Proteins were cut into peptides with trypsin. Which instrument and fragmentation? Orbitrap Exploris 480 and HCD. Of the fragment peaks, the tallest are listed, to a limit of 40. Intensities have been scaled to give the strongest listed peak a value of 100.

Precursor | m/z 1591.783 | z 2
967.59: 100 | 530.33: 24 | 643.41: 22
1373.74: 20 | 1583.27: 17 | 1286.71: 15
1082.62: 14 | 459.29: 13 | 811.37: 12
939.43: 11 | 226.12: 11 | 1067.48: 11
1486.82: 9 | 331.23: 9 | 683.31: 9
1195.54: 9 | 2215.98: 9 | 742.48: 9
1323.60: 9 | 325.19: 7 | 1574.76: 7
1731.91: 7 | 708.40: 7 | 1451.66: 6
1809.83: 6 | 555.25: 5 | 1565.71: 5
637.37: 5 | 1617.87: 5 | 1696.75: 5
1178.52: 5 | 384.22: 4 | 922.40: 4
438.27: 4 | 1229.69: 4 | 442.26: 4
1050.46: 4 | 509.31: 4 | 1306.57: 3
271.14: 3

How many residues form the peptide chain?
Peptide length = 29 residues.

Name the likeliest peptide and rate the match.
{"PQGGSQQQQQQQQNMLSGFDPQVLAQALK": "99%"}

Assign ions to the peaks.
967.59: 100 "y9" | 530.33: 24 "y5" | 643.41: 22 "y6"
1373.74: 20 "y13" | 1583.27: 17 "parent-NH3(2+)" | 1286.71: 15 "y12"
1082.62: 14 "y10" | 459.29: 13 "y4" | 811.37: 12 "b8"
939.43: 11 "b9" | 226.12: 11 "b2" | 1067.48: 11 "b10"
1486.82: 9 "y14" | 331.23: 9 "y3" | 683.31: 9 "b7"
1195.54: 9 "b11" | 2215.98: 9 "b20" | 742.48: 9 "y7"
1323.60: 9 "b12" | 325.19: 7 "internal PQV" | 1574.76: 7 "unknown"
1731.91: 7 "y16" | 708.40: 7 "unknown" | 1451.66: 6 "b13"
1809.83: 6 "b16" | 555.25: 5 "b6" | 1565.71: 5 "b14"
637.37: 5 "internal PQVLAQ" | 1617.87: 5 "y15" | 1696.75: 5 "b15"
1178.52: 5 "b11-NH3" | 384.22: 4 "internal LAQA" | 922.40: 4 "b9-NH3"
438.27: 4 "internal PQVL" | 1229.69: 4 "y11" | 442.26: 4 "y4-NH3"
1050.46: 4 "b10-NH3" | 509.31: 4 "internal PQVLA" | 1306.57: 3 "b12-NH3"
271.14: 3 "internal AQA"